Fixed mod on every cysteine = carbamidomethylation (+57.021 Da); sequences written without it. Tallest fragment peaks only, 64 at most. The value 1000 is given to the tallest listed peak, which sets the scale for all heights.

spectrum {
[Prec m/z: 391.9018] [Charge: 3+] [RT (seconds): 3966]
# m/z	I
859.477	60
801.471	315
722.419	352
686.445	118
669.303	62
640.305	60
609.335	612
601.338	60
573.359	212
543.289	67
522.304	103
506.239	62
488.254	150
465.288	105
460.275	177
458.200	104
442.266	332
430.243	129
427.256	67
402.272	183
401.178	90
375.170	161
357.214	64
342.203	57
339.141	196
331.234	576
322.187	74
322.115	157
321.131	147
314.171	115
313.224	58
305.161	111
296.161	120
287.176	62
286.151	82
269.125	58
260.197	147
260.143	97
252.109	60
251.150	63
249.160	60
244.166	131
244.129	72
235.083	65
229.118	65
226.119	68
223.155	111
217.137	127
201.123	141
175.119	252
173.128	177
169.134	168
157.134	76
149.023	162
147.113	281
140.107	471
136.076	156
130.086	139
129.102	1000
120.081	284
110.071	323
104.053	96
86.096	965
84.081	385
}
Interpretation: IMKDILEK[Propionyl]K
Reliability: high
Other possibilities: none found
Chemical formula: C53H96N12O15S
Bonds covered: 7 of 8
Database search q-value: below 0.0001
From protein: Heat shock protein HSP 90-alpha (HSP90AA1, P07900)
Residues the ladder does not order: I1-M2
Annotation: K-NH3 immonium 84.081, L/I immonium 86.096, M immonium 104.053, y1-H2O 129.102, y1-NH3 130.086, y1 147.113, a2 217.137, y2-H2O 313.224, y2 331.234, internal DIL 342.203, internal KDI 357.214, internal MKD 375.170, internal LEK[Propionyl] 427.256, y3-H2O 442.266, y3 460.275, y7(2+) 465.288, b4 488.254, y4 573.359, b5 601.338, y5 686.445, y6 801.471

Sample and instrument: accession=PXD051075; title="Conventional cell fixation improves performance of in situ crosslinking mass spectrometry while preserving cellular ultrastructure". Organisms in this study: Escherichia coli and Homo sapiens. The protein sample was treated with trypsin for digestion. Note that the data were acquired on Orbitrap Eclipse with HCD fragmentation.